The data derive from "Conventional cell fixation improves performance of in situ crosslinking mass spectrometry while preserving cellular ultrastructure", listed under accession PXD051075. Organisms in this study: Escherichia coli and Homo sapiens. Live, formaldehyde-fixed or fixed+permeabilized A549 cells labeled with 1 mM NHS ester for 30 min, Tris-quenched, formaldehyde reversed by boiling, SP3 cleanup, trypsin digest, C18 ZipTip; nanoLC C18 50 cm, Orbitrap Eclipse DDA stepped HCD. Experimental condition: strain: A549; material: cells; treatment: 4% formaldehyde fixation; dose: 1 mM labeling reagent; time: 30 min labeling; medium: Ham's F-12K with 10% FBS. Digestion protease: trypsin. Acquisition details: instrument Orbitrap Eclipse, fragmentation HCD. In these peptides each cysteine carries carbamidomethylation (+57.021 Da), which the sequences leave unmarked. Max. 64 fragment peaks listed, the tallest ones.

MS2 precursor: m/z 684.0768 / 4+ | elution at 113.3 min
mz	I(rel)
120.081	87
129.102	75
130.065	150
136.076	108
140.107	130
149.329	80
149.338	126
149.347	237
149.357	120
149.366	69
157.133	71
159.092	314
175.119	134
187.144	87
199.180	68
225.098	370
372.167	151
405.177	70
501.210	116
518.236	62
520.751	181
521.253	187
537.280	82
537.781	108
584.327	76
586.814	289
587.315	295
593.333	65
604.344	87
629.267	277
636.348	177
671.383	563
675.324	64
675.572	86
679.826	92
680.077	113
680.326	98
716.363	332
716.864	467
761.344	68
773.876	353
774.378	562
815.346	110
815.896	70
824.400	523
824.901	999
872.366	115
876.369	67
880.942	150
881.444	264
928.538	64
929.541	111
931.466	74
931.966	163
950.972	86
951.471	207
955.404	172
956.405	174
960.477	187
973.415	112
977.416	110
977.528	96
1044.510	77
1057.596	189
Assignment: SHFEQWGTLTDCVVMRDPNTK[Propionyl]R (prob. 0.85) or none of these (prob. 0.15)
Modified residues: propionylation on K21; Precursor error: -0.7 ppm; Intensity explained: 73%; Bond coverage: 15 of 21; Residues whose order the peaks leave open: S1-H2, M15-D17, P18-K21
What each peak is:
120.08  imm. F
159.09  imm. W
175.12  y1
225.10  b2
372.17  b3
405.18  int. FEQ
501.21  b4
537.28  y8^2
537.78  y8^2 iso1
586.81  y9^2
587.32  y9^2 iso1
629.27  b5
636.35  y10^2
671.38  y5
679.83  parent-17^4
680.08  parent-17^4 iso1
680.33  parent-17^4 iso2
716.36  y11^2
716.86  y11^2 iso1
773.88  y12^2
774.38  y12^2 iso1
815.35  b6
824.40  y13^2
824.90  y13^2 iso1
872.37  b7
880.94  y14^2
881.44  y14^2 iso1
931.47  y15^2
931.97  y15^2 iso1
950.97  y16-18^2
951.47  y16-17^2
955.40  b8-18
956.41  b8-18 iso1
973.42  b8
1044.51  y17-17^2